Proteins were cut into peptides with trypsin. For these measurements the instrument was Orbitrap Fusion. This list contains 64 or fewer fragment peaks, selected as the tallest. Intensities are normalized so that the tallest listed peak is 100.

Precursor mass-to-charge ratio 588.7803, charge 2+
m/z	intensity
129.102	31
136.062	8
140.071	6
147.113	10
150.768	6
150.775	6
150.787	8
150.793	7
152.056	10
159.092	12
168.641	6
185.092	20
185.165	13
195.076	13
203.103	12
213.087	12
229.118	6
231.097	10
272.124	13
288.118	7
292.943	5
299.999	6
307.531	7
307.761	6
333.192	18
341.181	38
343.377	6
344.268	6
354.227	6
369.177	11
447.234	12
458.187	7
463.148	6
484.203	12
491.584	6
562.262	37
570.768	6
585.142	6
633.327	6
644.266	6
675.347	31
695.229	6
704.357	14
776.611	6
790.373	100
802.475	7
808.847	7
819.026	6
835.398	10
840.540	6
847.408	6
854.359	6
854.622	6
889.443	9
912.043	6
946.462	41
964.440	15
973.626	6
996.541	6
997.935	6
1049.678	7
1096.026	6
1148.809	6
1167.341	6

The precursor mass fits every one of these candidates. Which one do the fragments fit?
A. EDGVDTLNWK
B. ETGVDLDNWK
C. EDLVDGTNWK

B. b and y ion matches: 3 for A, 10 for B and 3 for C.

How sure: very strong
Peak identities: 147.113 [y1], 333.192 [y2], 447.234 [y3], 562.262 [y4], 675.347 [y5], 790.373 [y6], 889.443 [y7], 946.462 [y8], 231.097 [b2], 288.118 [b3], 129.102 [y1-H2O], 213.087 [b2-H2O], 369.177 [b4-H2O], 484.203 [b5-H2O], 203.103 [a2], 229.118 [internal DL], 272.124 [internal GVD], 458.187 [internal DLDN], 159.092 [imm. W]